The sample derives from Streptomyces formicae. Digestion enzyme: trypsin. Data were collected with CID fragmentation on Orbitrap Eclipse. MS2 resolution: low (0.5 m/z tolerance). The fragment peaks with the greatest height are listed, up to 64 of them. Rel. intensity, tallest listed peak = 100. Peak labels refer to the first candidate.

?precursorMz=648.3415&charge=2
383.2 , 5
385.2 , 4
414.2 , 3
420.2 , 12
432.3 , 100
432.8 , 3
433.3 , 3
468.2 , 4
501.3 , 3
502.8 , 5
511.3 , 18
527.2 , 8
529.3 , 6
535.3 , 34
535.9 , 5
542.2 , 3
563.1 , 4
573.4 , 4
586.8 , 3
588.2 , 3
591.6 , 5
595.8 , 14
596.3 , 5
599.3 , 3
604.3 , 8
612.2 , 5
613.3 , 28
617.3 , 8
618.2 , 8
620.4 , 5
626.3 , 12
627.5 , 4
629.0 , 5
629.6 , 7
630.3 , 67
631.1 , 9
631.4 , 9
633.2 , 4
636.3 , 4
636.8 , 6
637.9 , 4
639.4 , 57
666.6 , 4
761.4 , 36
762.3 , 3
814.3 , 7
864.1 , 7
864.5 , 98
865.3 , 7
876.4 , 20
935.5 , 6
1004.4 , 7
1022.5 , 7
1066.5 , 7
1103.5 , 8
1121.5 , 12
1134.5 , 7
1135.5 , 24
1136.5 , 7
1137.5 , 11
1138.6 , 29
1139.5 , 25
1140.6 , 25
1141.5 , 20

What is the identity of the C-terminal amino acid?
R, that is, arginine.

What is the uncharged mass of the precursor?
1294.668 Da. Working: subtract the proton mass 1.00728 from the m/z, then multiply by 2.

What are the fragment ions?
432.3 y4
761.4 y7 +ITD
876.4 y8 +D
420.2 b1 +[+304.2071]-D
535.3 b2 +D
864.5 b5 +ITD
935.5 b6 +A
1022.5 b7 +S
1121.5 b8 +V
414.2 y4-18
529.3 y5-18
630.3 b3-18
1004.4 b7-18
1103.5 b8-18
620.4 a3
639.4 prec-18^2
762.3 y7 isotope
865.3 b5 isotope

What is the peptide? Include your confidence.
- [+304.2071]-DDITDASVR, probability 0.98

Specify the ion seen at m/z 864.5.
At m/z 864.5 the ion is b5, which denotes the first 5 residues (DDITD), charge 1+.

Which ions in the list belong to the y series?
y4, y7 and y8.